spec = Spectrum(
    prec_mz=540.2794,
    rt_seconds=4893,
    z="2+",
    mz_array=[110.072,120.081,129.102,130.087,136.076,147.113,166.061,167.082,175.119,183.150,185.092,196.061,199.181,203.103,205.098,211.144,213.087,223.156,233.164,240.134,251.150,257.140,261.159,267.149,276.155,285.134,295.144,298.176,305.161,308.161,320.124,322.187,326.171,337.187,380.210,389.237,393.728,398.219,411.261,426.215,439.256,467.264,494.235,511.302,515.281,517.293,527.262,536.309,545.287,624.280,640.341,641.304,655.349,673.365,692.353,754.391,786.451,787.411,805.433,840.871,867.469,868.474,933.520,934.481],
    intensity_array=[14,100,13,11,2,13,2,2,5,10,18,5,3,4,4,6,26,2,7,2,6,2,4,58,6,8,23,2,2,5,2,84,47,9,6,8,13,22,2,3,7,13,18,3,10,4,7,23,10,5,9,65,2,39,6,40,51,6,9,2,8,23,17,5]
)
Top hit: DPLLFGDFR - secure, 99%
Modifications: none
Formula: C51H74N12O14
Theoretical neutral mass: 1078.5447 Da
Precursor mass error: -0.5 ppm
Measured neutral mass: 1078.544 Da
Residues the ladder does not order: D1-P2, G6-D7
Peak identities:
m/z 175.119: y1
m/z 322.187: y2
m/z 494.235: y4
m/z 641.304: y5
m/z 754.391: y6
m/z 867.469: y7
m/z 213.087: b2
m/z 326.171: b3
m/z 439.256: b4
m/z 305.161: y2-NH3
m/z 624.280: y5-NH3
m/z 308.161: b3-H2O
m/z 185.092: a2
m/z 298.176: a3
m/z 411.261: a4
m/z 183.150: PL-CO internal
m/z 205.098: FG internal
m/z 211.144: PL internal
m/z 233.164: LF-CO internal
m/z 261.159: LF internal
m/z 320.124: FGD internal
m/z 120.081: imm F
Another precursor seems to contribute: FFLHFLEK, 2+, precursor 540.80. Ions: y1 147.113, y2 276.155, b2 295.144, y3 389.237, y4 536.309, b4 545.287, y5 673.365, b5 692.353, y6 786.451, y7 933.520, b7 934.481

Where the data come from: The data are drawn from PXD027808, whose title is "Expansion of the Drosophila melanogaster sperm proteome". This sample is of Drosophila melanogaster origin. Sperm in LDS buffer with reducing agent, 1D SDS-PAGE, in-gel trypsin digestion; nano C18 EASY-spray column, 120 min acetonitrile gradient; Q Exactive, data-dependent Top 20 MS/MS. Sample conditions: strain: w1118; material: sperm from seminal vesicles; time: 7 days old; medium: cornmeal medium. Digestion protease: trypsin. The peptides were measured on Q Exactive.